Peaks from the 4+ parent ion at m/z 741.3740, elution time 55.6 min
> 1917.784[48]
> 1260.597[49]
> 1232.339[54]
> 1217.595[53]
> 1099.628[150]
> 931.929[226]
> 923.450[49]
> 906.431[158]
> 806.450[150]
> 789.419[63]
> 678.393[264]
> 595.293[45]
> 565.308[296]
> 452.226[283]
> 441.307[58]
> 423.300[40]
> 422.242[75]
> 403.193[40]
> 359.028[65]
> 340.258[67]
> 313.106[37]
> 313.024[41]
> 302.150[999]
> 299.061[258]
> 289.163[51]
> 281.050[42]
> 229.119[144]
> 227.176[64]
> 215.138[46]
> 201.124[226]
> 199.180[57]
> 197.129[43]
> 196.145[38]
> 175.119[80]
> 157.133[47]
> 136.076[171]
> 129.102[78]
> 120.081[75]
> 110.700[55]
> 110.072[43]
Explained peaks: 110.072 (Imm-H), 136.076 (Imm-Y), 175.119 (y1), 197.129 (int. PV), 199.180 (int. IL-CO), 201.124 (a2), 227.176 (int. IL), 229.119 (b2), 289.163 (y2), 422.242 (int. PPVQ), 452.226 (y3), 565.308 (y4), 678.393 (y5), 789.419 (y6-NH3), 806.450 (y6), 923.450 (b8-H2O), 931.929 (b16++), 1099.628 (y9)
Peptide call: DLMLMSHLQDNIQHADPPVQILYNR as its M+1 isotope
Estimated probability: 90%
Not ruled out: none found
Modified residues: none; Matched intensity: 50%; Bonds covered: 8 of 24; Order taken from the database: D1-L2, M3-D16, P17-V19

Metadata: In terms of species, the sample is from Homo sapiens. Proteolysis was carried out with trypsin. The method of fragmentation was HCD.